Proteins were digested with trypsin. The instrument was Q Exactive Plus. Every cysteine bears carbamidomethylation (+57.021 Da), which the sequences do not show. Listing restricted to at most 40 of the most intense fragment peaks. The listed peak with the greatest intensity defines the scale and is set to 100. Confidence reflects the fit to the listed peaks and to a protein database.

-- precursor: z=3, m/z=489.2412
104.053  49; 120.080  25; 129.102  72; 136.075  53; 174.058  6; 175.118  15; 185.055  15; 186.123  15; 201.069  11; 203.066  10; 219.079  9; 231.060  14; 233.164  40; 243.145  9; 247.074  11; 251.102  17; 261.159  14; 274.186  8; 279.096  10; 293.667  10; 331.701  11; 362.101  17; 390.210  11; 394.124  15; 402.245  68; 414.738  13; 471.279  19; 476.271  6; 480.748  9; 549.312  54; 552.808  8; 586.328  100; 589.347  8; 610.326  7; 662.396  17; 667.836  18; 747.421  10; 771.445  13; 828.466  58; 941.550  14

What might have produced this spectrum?
MDDYLGGKPVQSR (confidence 99%)

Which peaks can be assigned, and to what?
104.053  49 Imm-M; 120.080  25 ?; 129.102  72 ?; 136.075  53 Imm-Y; 174.058  6 ?; 175.118  15 y1; 185.055  15 ?; 186.123  15 internal GK; 201.069  11 ?; 203.066  10 internal DD-CO; 219.079  9 a2; 231.060  14 internal DD; 233.164  40 ?; 243.145  9 internal GGK; 247.074  11 b2; 251.102  17 internal DY-CO; 261.159  14 ?; 274.186  8 ?; 279.096  10 internal DY; 293.667  10 y5 2+; 331.701  11 ?; 362.101  17 b3; 390.210  11 y3; 394.124  15 internal DDY; 402.245  68 ?; 414.738  13 y8 2+; 471.279  19 y9 2+; 476.271  6 ?; 480.748  9 ?; 549.312  54 ?; 552.808  8 y10 2+; 586.328  100 y5; 589.347  8 ?; 610.326  7 y11 2+; 662.396  17 ?; 667.836  18 y12 2+; 747.421  10 ?; 771.445  13 y7; 828.466  58 y8; 941.550  14 y9